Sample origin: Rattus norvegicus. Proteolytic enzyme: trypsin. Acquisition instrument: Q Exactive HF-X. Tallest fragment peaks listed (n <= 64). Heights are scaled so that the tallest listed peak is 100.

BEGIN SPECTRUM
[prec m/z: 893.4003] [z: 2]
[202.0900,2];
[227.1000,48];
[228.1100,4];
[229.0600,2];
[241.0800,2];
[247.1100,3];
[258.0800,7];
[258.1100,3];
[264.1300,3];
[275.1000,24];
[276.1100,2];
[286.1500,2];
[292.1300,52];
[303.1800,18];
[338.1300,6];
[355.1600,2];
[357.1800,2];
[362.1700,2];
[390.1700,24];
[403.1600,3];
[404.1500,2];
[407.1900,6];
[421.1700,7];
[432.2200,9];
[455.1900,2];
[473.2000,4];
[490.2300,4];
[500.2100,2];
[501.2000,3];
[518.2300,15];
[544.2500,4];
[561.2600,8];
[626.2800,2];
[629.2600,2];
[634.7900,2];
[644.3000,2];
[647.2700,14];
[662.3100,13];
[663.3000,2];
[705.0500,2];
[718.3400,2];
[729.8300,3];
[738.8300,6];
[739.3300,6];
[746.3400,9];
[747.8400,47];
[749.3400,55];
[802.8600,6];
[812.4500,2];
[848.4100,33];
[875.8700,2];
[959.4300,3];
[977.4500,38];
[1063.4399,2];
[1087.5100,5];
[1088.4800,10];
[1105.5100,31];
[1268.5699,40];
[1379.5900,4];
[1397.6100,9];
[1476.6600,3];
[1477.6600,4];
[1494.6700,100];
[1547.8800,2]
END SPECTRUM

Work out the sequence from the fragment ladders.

The precursor, m/z 893.4003 with charge state 2+, has neutral mass 1784.786 Da.

y-ion ladder, read starting at the C-terminus, from H2O plus a proton (19.018):
y2 303.1800: +284.1622 = a gap that may be Q + R (this step gives no order)
y3 432.2200: +129.0400 = E
y4 561.2600: +129.0400 = E
y5 662.3100: +101.0500 = T
y6 749.3400: +87.0300 = S
y7 848.4100: +99.0700 = V
y8 977.4500: +129.0400 = E
y9 1105.5100: +128.0600 = Q
y10 1268.5699: +163.0599 = Y
y11 1397.6100: +129.0401 = E
y12 1494.6700: +97.0600 = P
Remaining mass between the last y ion and MH+: 291.12 = a gap that may be Q + Y (this step gives no order)

Reading from the N-terminal end, the b series starts at a proton (1.007):
b2 292.1300: +291.1227 = a gap that may be Q + Y (this step gives no order)
b4 518.2300: +226.1000 = a gap that may be E + P (this step gives no order)

Reading, N- to C-terminus: [gap 291.1227]PEYQEVSTEE[gap 284.1622] (unresolved stretches are given as masses).

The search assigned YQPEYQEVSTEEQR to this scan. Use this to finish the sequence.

291.1227: YQ, 291.122 by calculation
284.1622: QR, 284.160 by calculation
Calculated mass 1784.785 Da; observed 1784.786 Da.

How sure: 0.99
Interpreted peaks: 258.1100 (int QE); 264.1300 (a2); 275.1000 (b2-17); 286.1500 (y2-17); 292.1300 (b2); 303.1800 (y2); 355.1600 (int QPE); 403.1600 (int EYQ-18); 421.1700 (int EYQ); 432.2200 (y3); 490.2300 (a4); 500.2100 (b4-18); 501.2000 (b4-17); 518.2300 (b4); 544.2500 (y9-18^2); 561.2600 (y4); 626.2800 (y10-17^2); 634.7900 (y10^2); 644.3000 (y5-18); 647.2700 (int PEYQE); 662.3100 (y5); 738.8300 (y12-18^2); 739.3300 (y12-17^2); 746.3400 (int PEYQEV); 747.8400 (y12^2); 749.3400 (y6); 802.8600 (y13-18^2); 848.4100 (y7); 959.4300 (y8-18); 977.4500 (y8); 1087.5100 (y9-18); 1088.4800 (y9-17); 1105.5100 (y9); 1268.5699 (y10); 1379.5900 (y11-18); 1397.6100 (y11); 1476.6600 (y12-18); 1477.6600 (y12-17); 1494.6700 (y12)